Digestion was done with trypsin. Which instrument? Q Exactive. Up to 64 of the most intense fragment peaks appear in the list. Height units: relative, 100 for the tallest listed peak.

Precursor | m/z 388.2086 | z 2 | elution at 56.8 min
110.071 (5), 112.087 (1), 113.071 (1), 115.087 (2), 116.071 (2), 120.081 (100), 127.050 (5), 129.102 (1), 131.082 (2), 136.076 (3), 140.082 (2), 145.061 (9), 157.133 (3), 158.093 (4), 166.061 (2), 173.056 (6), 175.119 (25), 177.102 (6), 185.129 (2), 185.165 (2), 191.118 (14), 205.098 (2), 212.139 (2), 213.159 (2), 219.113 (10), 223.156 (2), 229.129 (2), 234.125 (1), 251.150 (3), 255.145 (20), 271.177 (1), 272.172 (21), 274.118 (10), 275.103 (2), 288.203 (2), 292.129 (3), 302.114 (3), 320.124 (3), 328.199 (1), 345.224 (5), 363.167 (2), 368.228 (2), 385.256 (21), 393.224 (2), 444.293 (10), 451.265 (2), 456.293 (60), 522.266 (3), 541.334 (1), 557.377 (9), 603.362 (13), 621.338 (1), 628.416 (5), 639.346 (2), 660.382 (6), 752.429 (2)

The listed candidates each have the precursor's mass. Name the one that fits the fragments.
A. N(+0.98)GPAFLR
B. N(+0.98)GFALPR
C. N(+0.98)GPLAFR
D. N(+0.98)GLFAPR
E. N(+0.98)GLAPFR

B
Compare the matched b and y ions: 5 for A, 8 for B, 5 for C, 5 for D and 4 for E.

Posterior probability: 0.99
Peak assignments:
ion	m/z
imm R-NH3	112.087
imm F	120.081
a2	145.061
internal-AL-CO	157.133
y1-NH3	158.093
b2	173.056
y1	175.119
internal-GF-CO	177.102
internal-AL	185.129
internal-FA-CO	191.118
internal-GF	205.098
internal-FA	219.113
y2-NH3	255.145
y2	272.172
a3	292.129
b3-H2O	302.114
b3	320.124
y3-NH3	368.228
y3	385.256
y4	456.293
y5	603.362
y6	660.382